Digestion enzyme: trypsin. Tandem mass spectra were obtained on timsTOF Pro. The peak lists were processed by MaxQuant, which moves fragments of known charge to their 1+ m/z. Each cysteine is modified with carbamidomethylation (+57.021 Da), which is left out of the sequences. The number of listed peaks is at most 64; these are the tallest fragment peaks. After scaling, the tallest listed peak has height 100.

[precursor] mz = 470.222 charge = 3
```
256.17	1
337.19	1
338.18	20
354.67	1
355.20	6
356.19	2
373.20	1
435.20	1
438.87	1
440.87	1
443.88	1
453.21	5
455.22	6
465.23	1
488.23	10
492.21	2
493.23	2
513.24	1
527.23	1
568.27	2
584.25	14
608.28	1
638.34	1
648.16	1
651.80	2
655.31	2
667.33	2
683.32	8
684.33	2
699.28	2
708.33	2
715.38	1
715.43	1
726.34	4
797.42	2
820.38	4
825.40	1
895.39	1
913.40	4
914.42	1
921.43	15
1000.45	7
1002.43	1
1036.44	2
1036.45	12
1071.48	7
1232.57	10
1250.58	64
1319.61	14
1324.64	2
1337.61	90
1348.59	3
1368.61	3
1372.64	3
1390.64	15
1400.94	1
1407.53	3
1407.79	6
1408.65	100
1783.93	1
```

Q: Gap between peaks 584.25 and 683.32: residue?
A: The distance between the peaks is 99.07, which fits the residue mass of valine (V), 99.07.

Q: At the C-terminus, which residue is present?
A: R, that is, arginine.

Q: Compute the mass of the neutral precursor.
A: The value is 1407.644 Da, the product of (m/z − 1.00728) and 3.

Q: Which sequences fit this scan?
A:
1) ASK[hydroxyisobutyryl]DTHVMDYR (0.90)

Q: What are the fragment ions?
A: 338.18 is y2 | 453.21 is y3 | 584.25 is y4 | 683.32 is y5 | 820.38 is y6 | 921.43 is y7 | 1036.45 is y8 | 1250.58 is y9 | 1337.61 is y10 | 373.20 is b3 | 488.23 is b4 | 726.34 is b6 | 825.40 is b7 | 1071.48 is b9 | 435.20 is y3-H2O | 1232.57 is y9-H2O | 1319.61 is y10-H2O | 355.20 is b3-H2O | 708.33 is b6-H2O | 354.67 is b6-H2O++ | 527.23 is b9-H2O++ | 1408.65 is parent | 568.27 is internal-K[hydroxyisobutyryl]DTH

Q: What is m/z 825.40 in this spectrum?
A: The ion at m/z 825.40 is b7, corresponding to the first 7 residues (ASKDTHV), charge 1+.

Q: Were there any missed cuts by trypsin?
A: There are none.

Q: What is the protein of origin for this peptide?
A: Proteasome activator complex subunit 2 (Psme2, P97372), residues 178 to 188.

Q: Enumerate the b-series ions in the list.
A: b3, b4, b6, b7 and b9.